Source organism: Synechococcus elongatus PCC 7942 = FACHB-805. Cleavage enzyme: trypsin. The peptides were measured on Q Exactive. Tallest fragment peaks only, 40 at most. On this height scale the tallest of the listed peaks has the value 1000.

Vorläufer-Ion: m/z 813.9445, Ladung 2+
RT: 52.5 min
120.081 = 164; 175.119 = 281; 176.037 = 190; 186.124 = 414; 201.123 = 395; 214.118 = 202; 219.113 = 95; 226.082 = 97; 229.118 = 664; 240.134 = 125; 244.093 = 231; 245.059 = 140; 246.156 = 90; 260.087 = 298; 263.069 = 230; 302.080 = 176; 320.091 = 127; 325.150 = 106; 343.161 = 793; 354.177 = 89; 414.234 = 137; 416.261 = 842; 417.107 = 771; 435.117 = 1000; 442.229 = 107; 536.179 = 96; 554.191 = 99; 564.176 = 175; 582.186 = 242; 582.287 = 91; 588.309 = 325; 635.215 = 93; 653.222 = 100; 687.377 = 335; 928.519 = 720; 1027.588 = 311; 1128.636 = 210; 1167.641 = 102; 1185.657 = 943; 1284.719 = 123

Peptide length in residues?
A total of 16 residues.

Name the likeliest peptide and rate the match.
VENVGTVLQVGDGIAR
Confidence in the match: almost certain
Lower-ranked matches: nothing close

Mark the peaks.
- y1, 175.119
- int(NV-CO), 186.124
- a2, 201.123
- int(NV), 214.118
- int(EN-H2O), 226.082
- b2, 229.118
- int(EN), 244.093
- y2, 246.156
- b3-H2O, 325.150
- b3, 343.161
- a4, 414.234
- y4, 416.261
- b4, 442.229
- b6-H2O, 582.287
- y6, 588.309
- y7, 687.377
- y9, 928.519
- y10, 1027.588
- y11, 1128.636
- y12-H2O, 1167.641
- y12, 1185.657
- y13, 1284.719

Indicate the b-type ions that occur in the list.
b2, b3 and b4.